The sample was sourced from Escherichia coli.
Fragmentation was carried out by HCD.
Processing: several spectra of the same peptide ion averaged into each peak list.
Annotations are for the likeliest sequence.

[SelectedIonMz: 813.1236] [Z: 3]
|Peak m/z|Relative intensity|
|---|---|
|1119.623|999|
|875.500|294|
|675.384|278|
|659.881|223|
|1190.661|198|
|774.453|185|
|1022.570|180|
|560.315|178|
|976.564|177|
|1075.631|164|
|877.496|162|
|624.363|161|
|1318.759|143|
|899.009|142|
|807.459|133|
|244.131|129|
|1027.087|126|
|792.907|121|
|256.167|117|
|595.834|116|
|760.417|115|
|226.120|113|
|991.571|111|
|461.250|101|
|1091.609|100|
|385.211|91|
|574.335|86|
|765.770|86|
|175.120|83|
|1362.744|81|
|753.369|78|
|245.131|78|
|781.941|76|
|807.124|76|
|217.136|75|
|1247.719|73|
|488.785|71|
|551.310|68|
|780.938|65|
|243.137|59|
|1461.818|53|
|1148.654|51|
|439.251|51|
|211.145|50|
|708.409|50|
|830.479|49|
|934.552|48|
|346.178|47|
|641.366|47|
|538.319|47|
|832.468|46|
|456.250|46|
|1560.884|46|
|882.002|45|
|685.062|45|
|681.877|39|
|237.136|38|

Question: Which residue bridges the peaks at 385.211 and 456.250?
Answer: The gap equals 71.039 and corresponds to alanine (A), which has a residue mass of 71.037.

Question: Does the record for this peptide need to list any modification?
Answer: No, none.

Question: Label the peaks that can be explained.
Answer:
mz,ion
175.12,y1
217.14,internal PF-CO
237.14,internal HV
243.14,internal LE
244.13,internal DK
245.13,internal PF
256.17,b3
346.18,internal PFT
385.21,b4
439.25,b9^2+
456.25,b5
461.25,y4
488.79,b10^2+
538.32,b11^2+
551.31,y10-H2O^2+
560.32,y10^2+
574.34,y5
595.83,b12^2+
624.36,y11^2+
641.37,b7
659.88,b13^2+
675.38,y6
681.88,y12^2+
708.41,b14^2+
760.42,b8-H2O
765.77,y21^3+
774.45,y7
781.94,b15^2+
807.12,parent-H2O^3+
807.46,parent-NH3^3+
830.48,y15^2+
832.47,b16^2+
875.50,y8
877.50,b9
882.00,b17^2+
899.01,y16^2+
976.56,b10
991.57,y18^2+
1022.57,y9
1027.09,y19^2+
1075.63,b11
1091.61,y20^2+
1119.62,y10
1190.66,b12
1247.72,y11
1318.76,b13
1362.74,y12
1461.82,y13
1560.88,y14

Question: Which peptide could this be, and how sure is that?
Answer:
1) AALEAGKHVVVDKPFTVTLSQAR (prob. 0.99)